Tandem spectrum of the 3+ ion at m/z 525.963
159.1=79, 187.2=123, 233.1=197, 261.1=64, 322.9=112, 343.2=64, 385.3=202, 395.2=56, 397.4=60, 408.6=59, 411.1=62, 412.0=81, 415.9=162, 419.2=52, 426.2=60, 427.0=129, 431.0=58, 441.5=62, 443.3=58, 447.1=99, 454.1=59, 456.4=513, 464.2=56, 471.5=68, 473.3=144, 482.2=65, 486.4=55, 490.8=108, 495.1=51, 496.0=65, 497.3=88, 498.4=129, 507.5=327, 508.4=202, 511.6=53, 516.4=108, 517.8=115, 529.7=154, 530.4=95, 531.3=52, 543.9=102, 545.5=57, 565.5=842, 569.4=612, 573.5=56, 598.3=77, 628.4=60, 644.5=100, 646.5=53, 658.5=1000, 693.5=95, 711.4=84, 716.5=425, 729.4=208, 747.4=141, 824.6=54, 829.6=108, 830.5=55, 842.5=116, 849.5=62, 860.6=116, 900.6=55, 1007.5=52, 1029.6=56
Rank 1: TLSESGTALFIAPLR
Confidence in the match: very high, 99%
Modifications: none
Chemical formula: C71H118N18O22
Calculated mass: 1574.8668 Da
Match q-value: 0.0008
Fragment assignments:
* 187.2 = a2
* 385.3 = y3
* 456.4 = y4
* 529.7 = y10 2+
* 569.4 = y5
* 573.5 = y11 2+
* 716.5 = y6
* 747.4 = b8
* 829.6 = y7
* 830.5 = y7 iso1
* 860.6 = b9
* 900.6 = y8
* 1007.5 = b10

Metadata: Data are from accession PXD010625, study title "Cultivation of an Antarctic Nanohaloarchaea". Recorded for this sample: run type: fraction series; organism: Candidatus Nanohaloarchaeum antarcticus with Halorubrum lacusprofundi (enrichment co-culture); material: cells (whole cell protein extract); extract: SDS-PAGE gel slice, in-gel trypsin digest; fraction: gel slice 95-175 kDa. Protein cleavage by trypsin. Spectra from Orbitrap Fusion Lumos. Expect fragment mass errors of up to 0.5 m/z.